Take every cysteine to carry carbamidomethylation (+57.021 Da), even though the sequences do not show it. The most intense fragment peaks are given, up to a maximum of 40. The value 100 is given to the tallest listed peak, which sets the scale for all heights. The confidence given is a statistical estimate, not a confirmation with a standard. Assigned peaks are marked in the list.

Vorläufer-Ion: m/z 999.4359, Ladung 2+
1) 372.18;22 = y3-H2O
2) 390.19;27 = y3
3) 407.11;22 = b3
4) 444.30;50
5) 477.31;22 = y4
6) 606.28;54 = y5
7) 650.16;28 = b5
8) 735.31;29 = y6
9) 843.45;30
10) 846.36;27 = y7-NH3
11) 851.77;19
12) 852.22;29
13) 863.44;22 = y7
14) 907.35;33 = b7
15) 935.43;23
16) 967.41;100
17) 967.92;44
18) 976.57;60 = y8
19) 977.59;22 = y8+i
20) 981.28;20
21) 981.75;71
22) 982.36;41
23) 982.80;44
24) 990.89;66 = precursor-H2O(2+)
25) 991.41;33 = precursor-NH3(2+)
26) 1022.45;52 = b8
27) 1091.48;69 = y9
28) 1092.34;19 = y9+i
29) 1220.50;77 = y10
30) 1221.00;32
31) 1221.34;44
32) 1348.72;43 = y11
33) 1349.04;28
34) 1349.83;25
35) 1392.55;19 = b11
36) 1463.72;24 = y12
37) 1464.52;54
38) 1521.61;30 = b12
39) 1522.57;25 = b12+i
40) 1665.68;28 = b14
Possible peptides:
1. YNEQDKEDLQEESGWK (confident, 99%)
Monoisotopic mass: 1996.8650 Da | Error: -3.9 ppm | Explained intensity: 57% | Cleavages seen: 12 of 15 | From protein: Transmembrane 9 superfamily member (AB1Y20_018718, A0AB34JSY5) | Location: 297-312 | Species: Prymnesium parvum

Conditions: Sample organism: Prymnesium parvum. Recorded for this sample: strain: 12B1; material: lyophilized cell pellet; extract: tryptic peptides (urea/SDS lysate). The digest was prepared with trypsin. Recorded with CID fragmentation (instrument: Orbitrap Fusion). Fragment masses are of low resolution, good to about 0.5 m/z.